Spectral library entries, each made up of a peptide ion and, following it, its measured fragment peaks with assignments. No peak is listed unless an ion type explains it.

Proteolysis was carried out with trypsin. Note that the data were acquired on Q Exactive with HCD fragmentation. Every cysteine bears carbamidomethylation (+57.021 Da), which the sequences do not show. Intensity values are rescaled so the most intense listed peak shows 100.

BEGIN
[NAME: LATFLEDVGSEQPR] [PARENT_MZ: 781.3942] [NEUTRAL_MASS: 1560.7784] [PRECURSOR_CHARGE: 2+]
     Mass    I(rel)     label
=============================
   120.08        44    imm. F
   157.13        25        a2
   175.12        41        y1
   185.13        43        b2
   221.13        20 int(TF-CO)
   226.12        10   int(QP)
   233.16        11 int(FL-CO)
   249.12        23   int(TF)
   258.11        14   int(EQ)
   261.16        12   int(FL)
   268.16        33    b3-H2O
   272.17        37        y2
   286.18        25        b3
   400.23        15        y3
   405.25        12        a4
   415.23        19    b4-H2O
   433.24        18        b4
   616.31        17        y5
   673.32        99        y6
   772.40        62        y7
   772.87        20 prec-NH3^2
   887.41        70        y8
  1016.46       100        y9
  1129.54        66       y10
  1276.61        27       y11
  1377.66        10       y12
END
Chance of being right: 99%

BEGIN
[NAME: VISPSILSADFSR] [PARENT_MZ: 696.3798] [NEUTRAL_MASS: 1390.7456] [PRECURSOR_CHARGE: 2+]
     Mass    I(rel)     label
=============================
   120.08       100    imm. F
   157.10        14 int(SP-CO)
   173.13        38 int(IS-CO)
   175.12        52        y1
   183.11        12 int(IS-H2O)
   185.09        29   int(SP)
   185.16        90        a2
   201.12        40   int(IS)
   213.16        61        b2
   272.12        15  int(SPS)
   298.17        16  int(ISP)
   300.19        23        b3
   409.22        16        y3
   546.79        62     y10^2
   581.30        15 y11-H2O^2
   595.28        21        y5
   682.31        62        y6
   795.40        92        y7
   995.52        23        y9
  1092.56        54       y10
  1179.60        74       y11
END
Chance of being right: 99%